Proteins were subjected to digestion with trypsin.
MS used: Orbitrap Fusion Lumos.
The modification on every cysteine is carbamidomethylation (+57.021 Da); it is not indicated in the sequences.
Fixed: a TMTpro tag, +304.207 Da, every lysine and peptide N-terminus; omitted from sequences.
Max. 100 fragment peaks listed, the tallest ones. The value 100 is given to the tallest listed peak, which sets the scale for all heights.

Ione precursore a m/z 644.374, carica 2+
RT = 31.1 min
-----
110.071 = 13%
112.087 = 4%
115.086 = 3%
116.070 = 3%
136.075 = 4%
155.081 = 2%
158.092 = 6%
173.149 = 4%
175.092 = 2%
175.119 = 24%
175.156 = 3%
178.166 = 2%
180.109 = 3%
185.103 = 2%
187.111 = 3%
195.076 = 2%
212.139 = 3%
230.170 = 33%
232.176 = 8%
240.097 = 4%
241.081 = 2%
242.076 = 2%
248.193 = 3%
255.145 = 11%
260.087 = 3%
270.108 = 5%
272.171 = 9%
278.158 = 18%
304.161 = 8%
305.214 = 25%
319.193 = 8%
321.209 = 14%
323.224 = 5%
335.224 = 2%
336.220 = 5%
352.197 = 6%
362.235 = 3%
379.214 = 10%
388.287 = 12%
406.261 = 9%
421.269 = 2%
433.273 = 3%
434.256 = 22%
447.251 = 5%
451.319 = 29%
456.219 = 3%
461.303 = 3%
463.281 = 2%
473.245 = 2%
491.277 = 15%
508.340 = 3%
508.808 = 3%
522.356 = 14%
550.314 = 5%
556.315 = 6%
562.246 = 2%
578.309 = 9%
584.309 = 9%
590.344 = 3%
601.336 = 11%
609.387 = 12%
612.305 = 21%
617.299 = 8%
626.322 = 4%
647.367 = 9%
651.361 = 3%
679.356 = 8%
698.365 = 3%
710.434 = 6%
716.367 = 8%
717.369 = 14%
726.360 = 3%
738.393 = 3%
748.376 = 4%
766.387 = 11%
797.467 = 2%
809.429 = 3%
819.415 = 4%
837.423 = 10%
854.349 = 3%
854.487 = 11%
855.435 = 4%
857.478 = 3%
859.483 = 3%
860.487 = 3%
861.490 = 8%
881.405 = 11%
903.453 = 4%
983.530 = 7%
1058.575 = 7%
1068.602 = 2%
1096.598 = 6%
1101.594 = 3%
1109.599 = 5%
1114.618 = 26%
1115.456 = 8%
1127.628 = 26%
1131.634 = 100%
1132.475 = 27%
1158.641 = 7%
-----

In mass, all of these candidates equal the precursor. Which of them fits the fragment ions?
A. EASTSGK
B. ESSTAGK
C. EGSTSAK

Option C. In terms of matched b and y ions, the counts are 5 for A, 5 for B and 12 for C.

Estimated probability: 0.99
Fragment annotation:
  451.32 y(1) +K
  522.36 y(2) +A
  609.39 y(3) +S
  710.43 y(4) +T
  797.47 y(5) +S
  854.49 y(6) +G
  434.26 b(1) +E
  491.28 b(2) +G
  578.31 b(3) +S
  679.36 b(4) +T
  766.39 b(5) +S
  837.42 b(6) +A
  748.38 b(5)-H2O
  819.42 b(6)-H2O
  406.26 a(1)
  463.28 a(2)
  550.31 a(3)
  651.36 a(4)
  738.39 a(5)
  809.43 a(6)
  305.21 cleaved tag